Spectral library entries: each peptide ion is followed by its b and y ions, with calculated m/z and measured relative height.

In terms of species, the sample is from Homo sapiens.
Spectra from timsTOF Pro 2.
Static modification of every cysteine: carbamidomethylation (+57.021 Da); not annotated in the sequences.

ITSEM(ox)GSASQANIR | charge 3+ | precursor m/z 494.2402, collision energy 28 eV
402.25 90 y3
452.24 83 y9^2+
633.79 100 y12^2+
635.27 39 b6
684.31 47 y13^2+
722.30 16 b7
759.41 42 y7
793.34 33 b8
903.46 76 y9
1266.57 23 y12

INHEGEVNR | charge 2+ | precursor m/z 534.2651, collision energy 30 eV
365.19 60 b3
388.23 50 y3
494.24 29 b4
517.27 11 y4
551.26 35 b5
574.29 100 y5
680.30 27 b6
703.34 65 y6
840.40 49 y7
954.44 55 y8

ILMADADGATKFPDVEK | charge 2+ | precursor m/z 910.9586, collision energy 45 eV
227.18 52 b2
375.22 51 y3
544.28 100 b5
587.30 53 y5
615.32 53 b6
730.34 41 b7
734.37 14 y6
787.37 63 b8
862.47 41 y7
959.45 69 b10
1091.57 42 y10
1234.61 52 b12

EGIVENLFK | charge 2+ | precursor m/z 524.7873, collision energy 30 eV
407.27 34 y3
521.31 100 y4
650.35 51 y5
749.42 65 y6
862.50 56 y7
919.52 68 y8

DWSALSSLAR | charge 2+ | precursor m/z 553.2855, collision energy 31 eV
302.11 86 b2
389.15 85 b3
446.27 56 y4
460.18 78 b4
533.30 72 y5
646.39 25 y6
717.43 100 y7
804.46 92 y8

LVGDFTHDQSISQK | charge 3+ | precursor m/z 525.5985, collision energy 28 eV
362.20 44 y3
471.74 60 y8^2+
522.26 42 y9^2+
550.75 69 b10^2+
595.79 59 y10^2+
653.31 54 y11^2+
681.82 100 y12^2+
690.38 20 y6
731.35 96 y13^2+
805.41 51 y7
942.46 21 y8

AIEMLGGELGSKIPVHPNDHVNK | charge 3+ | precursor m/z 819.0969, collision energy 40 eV
360.22 72 y3
445.21 70 b4
578.80 79 y10^2+
742.90 100 y13^2+
801.38 34 b8
823.41 33 y7
949.50 55 y18^2+
1071.56 51 y20^2+
1136.08 43 y21^2+

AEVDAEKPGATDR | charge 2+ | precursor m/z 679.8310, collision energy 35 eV
391.19 70 y3
415.18 72 b4
462.23 87 y4
486.22 14 b5
519.25 75 y5
615.26 44 b6
616.30 100 y6
743.36 64 b7
744.40 81 y7
840.41 52 b8
873.44 59 y8
897.43 44 b9
944.48 66 y9
1059.51 14 y10
1158.57 49 y11